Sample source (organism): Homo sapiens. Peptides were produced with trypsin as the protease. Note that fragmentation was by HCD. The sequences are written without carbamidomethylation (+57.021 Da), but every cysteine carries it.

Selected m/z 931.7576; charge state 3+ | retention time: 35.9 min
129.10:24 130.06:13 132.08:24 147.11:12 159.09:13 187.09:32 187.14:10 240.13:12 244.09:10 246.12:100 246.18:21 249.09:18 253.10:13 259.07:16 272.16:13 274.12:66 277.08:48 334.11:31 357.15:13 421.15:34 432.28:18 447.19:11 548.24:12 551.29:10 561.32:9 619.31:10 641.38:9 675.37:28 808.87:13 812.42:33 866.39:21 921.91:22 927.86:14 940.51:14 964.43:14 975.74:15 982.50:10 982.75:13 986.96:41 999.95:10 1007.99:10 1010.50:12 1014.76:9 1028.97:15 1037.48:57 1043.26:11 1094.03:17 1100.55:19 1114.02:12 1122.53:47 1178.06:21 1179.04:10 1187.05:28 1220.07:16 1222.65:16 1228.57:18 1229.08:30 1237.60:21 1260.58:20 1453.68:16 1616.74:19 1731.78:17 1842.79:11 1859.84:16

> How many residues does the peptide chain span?
23 amino acid residues.

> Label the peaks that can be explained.
ion	m/z
y1-H2O	129.10
y1	147.11
imm. W	159.09
internal QD	244.09
a2	246.12
y2	246.18
internal M(ox)E-CO	249.09
internal M(ox)E-H2O	259.07
y5-H2O²⁺	272.16
b2	274.12
internal M(ox)E	277.08
internal M(ox)EG	334.11
b3-CH4SO	357.15
b3	421.15
y4	432.28
internal M(ox)EGL	447.19
y5	561.32
y10²⁺	619.31
y6	675.37
y13²⁺	808.87
y7	812.42
y14²⁺	866.39
y15-NH3²⁺	921.91
y8	940.51
y16²⁺	986.96
y17-NH3²⁺	1028.97
y17²⁺	1037.48
y18²⁺	1094.03
y9	1100.55
y19-NH3²⁺	1114.02
y19²⁺	1122.53
y20-H2O²⁺	1178.06
y20²⁺	1187.05
y21-CH4SO²⁺	1228.57
y21-CH4SO²⁺ M+1	1229.08
y10	1237.60
y21²⁺	1260.58
y12	1453.68
y13	1616.74
y14	1731.78
y15-NH3	1842.79
y15	1859.84

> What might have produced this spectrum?
SWM(ox)EGLTLQDYSEHCKHNESVVK
P(correct): 99%
Runners-up: none in contention